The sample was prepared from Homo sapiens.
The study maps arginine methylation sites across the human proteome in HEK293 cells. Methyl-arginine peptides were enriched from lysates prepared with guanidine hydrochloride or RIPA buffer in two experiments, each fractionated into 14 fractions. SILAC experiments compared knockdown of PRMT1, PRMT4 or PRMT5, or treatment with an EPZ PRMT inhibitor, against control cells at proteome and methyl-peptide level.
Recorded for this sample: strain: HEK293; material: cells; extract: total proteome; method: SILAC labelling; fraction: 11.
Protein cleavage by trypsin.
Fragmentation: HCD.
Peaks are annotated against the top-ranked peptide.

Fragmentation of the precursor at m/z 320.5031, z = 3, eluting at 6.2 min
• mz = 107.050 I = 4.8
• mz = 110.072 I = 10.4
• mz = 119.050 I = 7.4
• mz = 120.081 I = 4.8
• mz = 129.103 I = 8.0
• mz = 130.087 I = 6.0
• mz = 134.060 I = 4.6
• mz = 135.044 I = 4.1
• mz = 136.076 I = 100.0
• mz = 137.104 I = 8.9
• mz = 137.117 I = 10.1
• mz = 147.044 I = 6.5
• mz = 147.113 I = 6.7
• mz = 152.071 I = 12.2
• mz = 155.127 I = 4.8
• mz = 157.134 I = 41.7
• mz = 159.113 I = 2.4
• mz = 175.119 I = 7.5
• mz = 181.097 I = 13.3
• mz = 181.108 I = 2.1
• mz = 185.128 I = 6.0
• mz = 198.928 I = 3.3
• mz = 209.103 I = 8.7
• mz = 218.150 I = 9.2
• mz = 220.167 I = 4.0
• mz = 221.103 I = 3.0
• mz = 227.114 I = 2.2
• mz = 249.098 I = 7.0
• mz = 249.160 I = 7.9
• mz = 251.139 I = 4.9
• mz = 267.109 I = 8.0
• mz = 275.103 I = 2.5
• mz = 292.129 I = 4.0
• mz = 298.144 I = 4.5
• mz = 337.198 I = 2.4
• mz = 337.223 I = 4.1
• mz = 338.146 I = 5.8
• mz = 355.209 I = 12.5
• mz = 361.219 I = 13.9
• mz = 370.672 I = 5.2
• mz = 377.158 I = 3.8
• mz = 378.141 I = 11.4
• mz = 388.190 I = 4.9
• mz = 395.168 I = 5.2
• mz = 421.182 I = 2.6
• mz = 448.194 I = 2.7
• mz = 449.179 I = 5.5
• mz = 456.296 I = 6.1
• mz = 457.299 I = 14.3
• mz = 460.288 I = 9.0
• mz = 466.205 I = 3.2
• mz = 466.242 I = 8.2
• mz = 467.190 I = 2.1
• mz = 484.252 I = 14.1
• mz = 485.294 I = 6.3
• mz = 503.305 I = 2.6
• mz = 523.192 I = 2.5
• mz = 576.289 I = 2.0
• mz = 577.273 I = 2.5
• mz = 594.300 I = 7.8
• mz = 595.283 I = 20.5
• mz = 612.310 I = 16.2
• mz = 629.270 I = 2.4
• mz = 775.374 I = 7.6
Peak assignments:
m/z 147.11: y1 +K
m/z 218.15: y2 +A
m/z 355.21: y3 +H
m/z 484.25: y4 +E
m/z 612.31: y5 +Q
m/z 775.37: y6 +Y
m/z 388.19: y6 2+
m/z 185.13: b2 +AL
m/z 129.10: y1-H2O
m/z 130.09: y1-NH3
m/z 337.20: y3-H2O
m/z 466.24: y4-H2O
m/z 594.30: y5-H2O
m/z 595.28: y5-NH3
m/z 298.14: y5-NH3 2+
m/z 157.13: a2
m/z 181.11: HA-CO internal
m/z 209.10: HA internal
m/z 249.10: EH-H2O internal
m/z 267.11: EH internal
m/z 292.13: YQ internal
m/z 338.15: EHA internal
m/z 377.16: QEH-H2O internal
m/z 395.17: QEH internal
m/z 466.21: QEHA internal
m/z 110.07: Imm-H
m/z 136.08: Imm-Y
Best match: ALYQEHAK
Conf.: very strong
Elemental formula: C43H66N12O13 | Backbone bonds with an ion: 6 of 7 | From protein: PAX3- and PAX7-binding protein 1 (PAXBP1, Q9Y5B6) | Protein positions: 519-526 | Taxon: Homo sapiens | Order not fixed by the main ion series: A1-L2